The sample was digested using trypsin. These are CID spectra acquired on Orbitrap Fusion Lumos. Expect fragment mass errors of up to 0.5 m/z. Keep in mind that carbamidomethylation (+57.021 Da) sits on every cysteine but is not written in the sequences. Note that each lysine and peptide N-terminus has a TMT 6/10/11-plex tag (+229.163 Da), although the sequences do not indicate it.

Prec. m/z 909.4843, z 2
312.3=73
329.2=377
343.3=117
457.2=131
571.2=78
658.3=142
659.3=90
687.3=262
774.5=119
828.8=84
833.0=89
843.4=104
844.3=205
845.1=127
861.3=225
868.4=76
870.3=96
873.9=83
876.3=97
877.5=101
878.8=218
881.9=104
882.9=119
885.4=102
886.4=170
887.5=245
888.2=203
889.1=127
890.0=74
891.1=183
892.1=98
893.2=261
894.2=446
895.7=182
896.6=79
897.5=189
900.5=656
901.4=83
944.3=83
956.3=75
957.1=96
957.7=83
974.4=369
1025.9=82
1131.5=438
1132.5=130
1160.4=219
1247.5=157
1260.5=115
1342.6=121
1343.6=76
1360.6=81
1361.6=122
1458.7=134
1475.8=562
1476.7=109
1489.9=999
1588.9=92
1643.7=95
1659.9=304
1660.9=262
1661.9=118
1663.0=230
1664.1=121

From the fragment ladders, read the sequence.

The neutral mass is 1816.954 Da for the 2+ precursor at m/z 909.4843.

y ions: C-terminus first, starting mass water plus a proton (19.018):
y? 329.2: +310.2 = maybe F + Y, or M(+15.99) + Y; order not shown
y? 571.2: +242.0 = maybe E + L/I, or N + Q; order not shown
y? 658.3: +87.1 = S
y? 1131.5: +473.2 = a gap of unknown composition
y? 1260.5: +129.0 = E
y? 1361.6: +101.1 = T
y? 1475.8: +114.2 = N
Step from the final y ion to the whole peptide (MH+): 342.2 = L/I with the terminal +229.16

b ions read from the N-terminal end; the starting point is a proton (1.007):
b1 343.3: +342.3 = L/I with the terminal +229.16
b2 457.2: +113.9 = N
b4 687.3: +230.1 = maybe D + D, or E + T, or M + V; order not shown
b5 774.5: +87.2 = S
b6 861.3: +86.8 = S
b7 974.4: +113.1 = L/I
b8 1160.4: +186.0 = W
b9 1247.5: +87.1 = S
b10 1360.6: +113.1 = L/I
b11 1489.9: +129.3 = E
b13 1643.7: +153.8 = maybe G + P; order not shown
MH+ less water exceeds the last b ion by 156.3, corresponding to R

These steps get as far as LNTESSLWSLE<153.8>R, leaving the gaps open. L = Leu or Ile.

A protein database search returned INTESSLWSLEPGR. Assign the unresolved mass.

PG accounts for the 153.8 gap (calc. 154.074).
Peptide mass: 1816.952 Da (calculated).

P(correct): 0.99
Peaks accounted for:
y3-NH3+ 312.3
y3+ 329.2
b1+ 343.3
b2+ 457.2
y5+ 571.2
y6+ 658.3
b4+ 687.3
b5+ 774.5
b6-H2O+ 843.4
y7+ or b6-NH3+ 844.3
b6+ 861.3
precursor-H2O++ 900.5
b7-H2O+ 956.3
b7+ 974.4
y10+ 1131.5
y10+ isotope 1132.5
b8+ 1160.4
b9+ 1247.5
y11+ 1260.5
b10-H2O+ 1342.6
b10+ 1360.6
y12+ 1361.6
y13+ 1475.8
y13+ isotope 1476.7
b11+ 1489.9
b13+ 1643.7